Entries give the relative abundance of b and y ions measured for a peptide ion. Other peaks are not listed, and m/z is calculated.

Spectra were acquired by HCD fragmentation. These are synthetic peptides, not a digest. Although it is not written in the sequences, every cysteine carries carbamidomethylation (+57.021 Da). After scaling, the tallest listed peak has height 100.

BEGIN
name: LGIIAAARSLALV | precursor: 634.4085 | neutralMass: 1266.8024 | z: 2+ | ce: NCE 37
m/z	rel. int.	label
118.0863	9	y(1)
171.1128	18	b(2)
231.1703	23	y(2)
284.1969	68	b(3)
302.2074	1	y(3)
397.2809	4	b(4)
427.2664	3	b(9)++
468.3181	3	b(5)
539.3552	1	b(6)
658.4246	8	y(6)
729.4617	20	y(7)
766.4934	4	b(8)
800.4988	49	y(8)
853.5254	11	b(9)
871.5359	100	y(9)
966.6095	10	b(10)
984.6201	49	y(10)
1037.6466	35	b(11)
1097.7041	2	y(11)
1150.7307	3	b(12)
1154.7256	8	y(12)
END

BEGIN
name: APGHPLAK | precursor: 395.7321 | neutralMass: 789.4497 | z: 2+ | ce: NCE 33
m/z	rel. int.	label
147.1128	31	y(1)
169.0972	8	b(2)
218.1499	34	y(2)
226.1186	2	b(3)
283.1765	16	y(5)++
287.1608	3	b(6)++
311.6872	6	y(6)++
331.2340	8	y(3)
360.2136	90	y(7)++
363.1775	10	b(4)
428.2867	100	y(4)
460.2303	2	b(5)
565.3456	11	y(5)
573.3143	18	b(6)
622.3671	44	y(6)
644.3515	3	b(7)
719.4199	16	y(7)
END

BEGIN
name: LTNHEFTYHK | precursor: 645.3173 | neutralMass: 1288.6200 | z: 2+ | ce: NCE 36
m/z	rel. int.	label
147.1128	57	y(1)
215.1390	23	b(2)
284.1717	100	y(2)
447.2350	24	y(3)
466.2408	25	b(4)
481.2299	32	y(7)++
538.2514	17	y(8)++
548.2827	25	y(4)
572.2645	8	b(9)++
588.7753	20	y(9)++
595.2834	55	b(5)
695.3511	45	y(5)
742.3519	22	b(6)
824.3937	56	y(6)
843.3995	25	b(7)
961.4526	43	y(7)
1006.4629	17	b(8)
1075.4956	19	y(8)
1143.5217	8	b(9)
END

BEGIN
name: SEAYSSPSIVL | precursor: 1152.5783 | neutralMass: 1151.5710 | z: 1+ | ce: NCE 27
m/z	rel. int.	label
217.0819	3	b(2)
231.1703	2	y(2)
288.1190	15	b(3)
344.2544	2	y(3)
451.1823	13	b(4)
528.3392	100	y(5)
538.2144	7	b(5)
615.3712	15	y(6)
625.2464	17	b(6)
702.4033	2	y(7)
722.2991	3	b(7)
809.3312	6	b(8)
865.4666	3	y(8)
922.4153	18	b(9)
936.5037	2	y(9)
1021.4836	14	b(10)
END

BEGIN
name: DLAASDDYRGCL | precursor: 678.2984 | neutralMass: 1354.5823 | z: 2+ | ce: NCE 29
m/z	rel. int.	label
132.1019	3	y(1)
229.1183	97	b(2)
292.1326	2	y(2)
300.1554	84	b(3)
349.1540	1	y(3)
371.1925	18	b(4)
458.2245	3	b(5)
493.2058	6	y(8)++
505.2551	7	y(4)
528.7244	3	y(9)++
564.2429	4	y(10)++
668.3185	33	y(5)
783.3454	21	y(6)
898.3723	35	y(7)
985.4044	100	y(8)
1007.4429	3	b(9)
1056.4415	73	y(9)
1127.4786	45	y(10)
END

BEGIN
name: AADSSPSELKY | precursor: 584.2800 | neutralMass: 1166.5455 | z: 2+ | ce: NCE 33
m/z	rel. int.	label
143.0815	80	b(2)
182.0812	42	y(1)
258.1085	45	b(3)
310.1761	63	y(2)
345.1405	13	b(4)
368.6974	13	y(6)++
423.2602	24	y(3)
432.1725	8	b(5)
552.3028	7	y(4)
639.3348	11	y(5)
736.3876	100	y(6)
823.4196	42	y(7)
858.3840	6	b(9)
910.4517	40	y(8)
1025.4786	69	y(9)
1096.5157	11	y(10)
END

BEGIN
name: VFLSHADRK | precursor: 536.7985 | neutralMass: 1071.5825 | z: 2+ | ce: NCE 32
m/z	rel. int.	label
147.1128	20	y(1)
247.1441	100	b(2)
303.2139	31	y(2)
313.6721	28	y(5)++
357.1881	34	y(6)++
360.2282	11	b(3)
413.7301	72	y(7)++
418.2408	10	y(3)
487.2643	65	y(8)++
489.2780	41	y(4)
626.3369	39	y(5)
713.3689	94	y(6)
826.4530	66	y(7)
973.5214	10	y(8)
END

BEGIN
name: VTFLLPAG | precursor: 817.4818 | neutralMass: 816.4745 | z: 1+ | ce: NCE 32
m/z	rel. int.	label
201.1234	11	b(2)
244.1292	100	y(3)
348.1918	67	b(3)
357.2133	20	y(4)
461.2758	63	b(4)
574.3599	8	b(5)
END

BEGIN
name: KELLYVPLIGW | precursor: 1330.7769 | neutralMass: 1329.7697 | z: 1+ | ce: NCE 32
m/z	rel. int.	label
205.0972	7	y(1)
258.1448	17	b(2)
262.1186	9	y(2)
371.2289	19	b(3)
375.2027	10	y(3)
484.3130	17	b(4)
585.3395	51	y(5)
647.3763	39	b(5)
684.4079	10	y(6)
746.4447	100	b(6)
843.4974	8	b(7)
956.5815	18	b(8)
1069.6656	20	b(9)
1126.6870	4	b(10)
END

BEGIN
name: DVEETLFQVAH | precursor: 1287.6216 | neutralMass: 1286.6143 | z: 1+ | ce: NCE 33
m/z	rel. int.	label
156.0768	96	y(1)
215.1026	22	b(2)
227.1139	84	y(2)
326.1823	63	y(3)
344.1452	38	b(3)
454.2408	38	y(4)
473.1878	46	b(4)
574.2355	100	b(5)
601.3093	69	y(5)
687.3196	90	b(6)
714.3933	21	y(6)
815.4410	18	y(7)
834.3880	60	b(7)
962.4465	19	b(8)
1061.5150	21	b(9)
1073.5262	6	y(9)
1132.5521	3	b(10)
1172.5946	4	y(10)
END